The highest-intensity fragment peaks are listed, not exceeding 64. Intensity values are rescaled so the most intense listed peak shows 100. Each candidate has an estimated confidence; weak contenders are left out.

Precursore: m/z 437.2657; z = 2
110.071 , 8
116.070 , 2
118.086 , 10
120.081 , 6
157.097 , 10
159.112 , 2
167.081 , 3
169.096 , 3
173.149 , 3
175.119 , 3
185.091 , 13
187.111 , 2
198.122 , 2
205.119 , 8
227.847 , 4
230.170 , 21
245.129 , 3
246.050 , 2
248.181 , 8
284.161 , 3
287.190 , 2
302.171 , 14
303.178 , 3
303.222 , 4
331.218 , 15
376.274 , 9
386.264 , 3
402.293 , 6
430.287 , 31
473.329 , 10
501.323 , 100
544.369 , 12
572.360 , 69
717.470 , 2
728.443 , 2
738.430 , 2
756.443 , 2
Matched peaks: y1 118.086; y2 205.119; y3 302.171; b1 331.218; b2 430.287; b3 501.323; b4 572.360; b6 756.443; y3-H2O 284.161; b6-H2O 738.430; a1 303.222; a2 402.293; a3 473.329; a4 544.369; PS-CO internal 157.097; PS-H2O internal 167.081; AP internal 169.096; PS internal 185.091; tag ion 230.170
Putative peptide: (+229.16)-TVAAPSV
Match probability: 0.99
Could also be: -
Precursor mass error: -0.2 ppm
Bonds covered: 6 of 6
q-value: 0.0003
Observed mass: 872.517 Da
Order not fixed by the main ion series: none

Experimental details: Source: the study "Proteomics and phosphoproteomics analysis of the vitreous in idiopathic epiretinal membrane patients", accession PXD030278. The sample was obtained from Homo sapiens. Conditions of this sample: material: vitreous humor. Protein digestion was performed with trypsin. Instrument: Orbitrap Exploris 480; fragmentation: HCD.